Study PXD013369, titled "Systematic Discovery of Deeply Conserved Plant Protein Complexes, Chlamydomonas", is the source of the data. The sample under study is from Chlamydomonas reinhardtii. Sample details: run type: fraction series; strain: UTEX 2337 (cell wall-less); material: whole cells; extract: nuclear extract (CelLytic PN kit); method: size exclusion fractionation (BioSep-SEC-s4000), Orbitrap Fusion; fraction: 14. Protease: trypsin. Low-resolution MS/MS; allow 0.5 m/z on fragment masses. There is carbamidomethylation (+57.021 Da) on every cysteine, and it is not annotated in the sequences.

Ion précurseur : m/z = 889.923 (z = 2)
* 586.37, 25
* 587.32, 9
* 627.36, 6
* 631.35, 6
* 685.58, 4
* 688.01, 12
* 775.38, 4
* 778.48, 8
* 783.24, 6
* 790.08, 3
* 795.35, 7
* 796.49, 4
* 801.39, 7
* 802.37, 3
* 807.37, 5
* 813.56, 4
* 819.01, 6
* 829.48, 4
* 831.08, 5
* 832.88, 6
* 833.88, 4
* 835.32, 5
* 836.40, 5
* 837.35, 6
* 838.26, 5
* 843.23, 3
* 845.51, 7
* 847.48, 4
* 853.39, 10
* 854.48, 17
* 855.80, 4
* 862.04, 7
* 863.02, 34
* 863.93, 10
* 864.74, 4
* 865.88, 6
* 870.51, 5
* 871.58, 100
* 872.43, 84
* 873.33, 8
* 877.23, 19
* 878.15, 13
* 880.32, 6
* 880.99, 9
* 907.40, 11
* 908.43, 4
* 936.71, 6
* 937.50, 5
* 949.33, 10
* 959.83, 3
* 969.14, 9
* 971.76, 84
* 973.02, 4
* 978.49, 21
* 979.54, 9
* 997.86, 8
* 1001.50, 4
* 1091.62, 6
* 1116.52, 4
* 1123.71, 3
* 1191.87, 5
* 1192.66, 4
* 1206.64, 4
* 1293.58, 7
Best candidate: ADLDASDIAEFDEVLR (very high, 99%)
PTMs: none; Intensity explained: 16%; Protein: WSC domain-containing protein (CHLRE_16g689851v5, A0A2K3CU71); Species: Chlamydomonas reinhardtii; Stretches of unproven order: A1-A5, D12-R16
Fragment matches: {"631.35": "y5", "778.48": "y6", "801.39": "b8", "802.37": "b8 13C", "854.48": "y15^2+ or b9-H2O", "880.99": "precursor-H2O^2+", "907.40": "y7", "908.43": "y7 13C", "978.49": "y8", "979.54": "y8 13C", "1001.50": "b10", "1091.62": "y9", "1206.64": "y10", "1293.58": "y11"}